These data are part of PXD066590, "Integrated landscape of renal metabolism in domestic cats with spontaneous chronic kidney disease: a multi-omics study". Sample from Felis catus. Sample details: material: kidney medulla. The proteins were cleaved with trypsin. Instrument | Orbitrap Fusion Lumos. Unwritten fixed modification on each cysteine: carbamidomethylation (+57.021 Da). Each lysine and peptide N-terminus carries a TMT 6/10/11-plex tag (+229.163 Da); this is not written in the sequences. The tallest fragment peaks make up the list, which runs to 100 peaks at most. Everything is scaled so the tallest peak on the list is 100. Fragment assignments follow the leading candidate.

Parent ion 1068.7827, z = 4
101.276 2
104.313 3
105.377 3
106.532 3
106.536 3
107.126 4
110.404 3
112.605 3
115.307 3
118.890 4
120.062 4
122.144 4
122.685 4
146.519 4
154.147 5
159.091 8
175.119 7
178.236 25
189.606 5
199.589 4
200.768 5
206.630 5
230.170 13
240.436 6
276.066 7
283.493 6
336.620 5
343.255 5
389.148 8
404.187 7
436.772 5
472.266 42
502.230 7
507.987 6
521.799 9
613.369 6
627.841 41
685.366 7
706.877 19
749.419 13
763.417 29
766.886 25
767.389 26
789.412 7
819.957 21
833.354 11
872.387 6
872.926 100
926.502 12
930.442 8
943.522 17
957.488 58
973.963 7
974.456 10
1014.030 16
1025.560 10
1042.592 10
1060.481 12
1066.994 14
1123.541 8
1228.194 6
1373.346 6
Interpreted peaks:
  175.12 y1
  404.19 y3
  833.35 y7
  1060.48 y9
  766.89 y11²⁺
  872.93 y13²⁺
  930.44 y14²⁺
  973.96 y15²⁺
  1066.99 y16²⁺
  1123.54 y17²⁺
  343.26 b1
  943.52 b6
  472.27 b6²⁺
  1042.59 b7
  521.80 b7²⁺
  627.84 b9²⁺
  706.88 b11²⁺
  763.42 b12²⁺
  819.96 b13²⁺
  957.49 b15²⁺
  1014.03 b16²⁺
  613.37 b3-NH3
  926.50 b6-NH3
  1025.56 b7-NH3
  276.07 int(CD)
  389.15 int(LCD)
  502.23 int(LLCD)
  159.09 imm. W
  230.17 tag ion
  767.39 y11²⁺ 13C
First choice: IMRPTDVPDTGLLCDLLWSDPDKDVQGWGENDR
ID confidence: 99%
Mods: only the fixed ones
Molecular formula: C180[13C]8H293N47[15N]2O60S2
Mass error: -0.4 ppm
Explained intensity: 76%
Taxon: Felis catus
Observed mass: 4271.102 Da
Order taken from the database: M2-D6, P8-D9, T10-G11, C14-D15, P21-D22, K23-D24, V25-Q26, G27-E30, N31-D32